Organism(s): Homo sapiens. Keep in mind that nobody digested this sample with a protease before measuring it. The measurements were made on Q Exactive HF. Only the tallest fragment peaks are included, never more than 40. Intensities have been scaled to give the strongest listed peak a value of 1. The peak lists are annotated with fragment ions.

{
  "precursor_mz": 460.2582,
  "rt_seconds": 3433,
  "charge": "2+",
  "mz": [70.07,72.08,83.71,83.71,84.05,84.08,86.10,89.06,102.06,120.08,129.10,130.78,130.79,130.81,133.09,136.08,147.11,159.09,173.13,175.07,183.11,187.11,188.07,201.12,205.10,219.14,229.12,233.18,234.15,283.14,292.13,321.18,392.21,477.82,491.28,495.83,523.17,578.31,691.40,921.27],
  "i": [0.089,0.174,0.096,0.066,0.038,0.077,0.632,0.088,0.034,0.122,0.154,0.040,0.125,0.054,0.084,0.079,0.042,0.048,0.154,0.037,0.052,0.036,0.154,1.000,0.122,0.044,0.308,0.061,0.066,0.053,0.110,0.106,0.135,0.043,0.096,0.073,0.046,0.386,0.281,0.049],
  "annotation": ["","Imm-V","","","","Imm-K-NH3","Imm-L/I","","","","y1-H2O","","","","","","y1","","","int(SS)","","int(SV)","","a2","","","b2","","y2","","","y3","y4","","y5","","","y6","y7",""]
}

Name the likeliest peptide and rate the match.
DLLSVASSK
Chance of being right: 0.99
Other possibilities: none found

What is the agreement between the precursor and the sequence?
The calculated m/z is 460.2584, so the error is -0.4 ppm.

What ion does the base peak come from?
m/z 201.12 is a2: the first 2 residues (DL), charge 1+, minus CO.